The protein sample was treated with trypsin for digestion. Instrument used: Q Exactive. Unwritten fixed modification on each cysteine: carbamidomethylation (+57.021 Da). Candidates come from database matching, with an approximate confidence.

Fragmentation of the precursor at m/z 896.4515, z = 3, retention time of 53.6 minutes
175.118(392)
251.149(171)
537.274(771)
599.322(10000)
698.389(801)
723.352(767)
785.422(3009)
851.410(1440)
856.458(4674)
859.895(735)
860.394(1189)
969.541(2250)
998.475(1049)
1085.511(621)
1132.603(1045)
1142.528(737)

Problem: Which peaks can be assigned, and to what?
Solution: 175.12: y1 | 599.32: y5 | 698.39: y6 | 785.42: y7 | 856.46: y8 | 969.54: y9 | 1132.60: y10 | 251.15: b2 | 537.27: b5 | 723.35: b6 | 851.41: b7 | 998.48: b8 | 1085.51: b9 | 1142.53: b10 | 859.90: b15^2 | 860.39: b15^2 iso1

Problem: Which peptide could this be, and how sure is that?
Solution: HISQAWQFSGPTSQYIASVPAQQR
Confidence: 0.99
Lower-ranked matches: none in contention

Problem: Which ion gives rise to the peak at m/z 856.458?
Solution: At m/z 856.458: y8, corresponding to the last 8 residues (ASVPAQQR), charge 1+.

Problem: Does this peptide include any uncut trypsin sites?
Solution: Zero.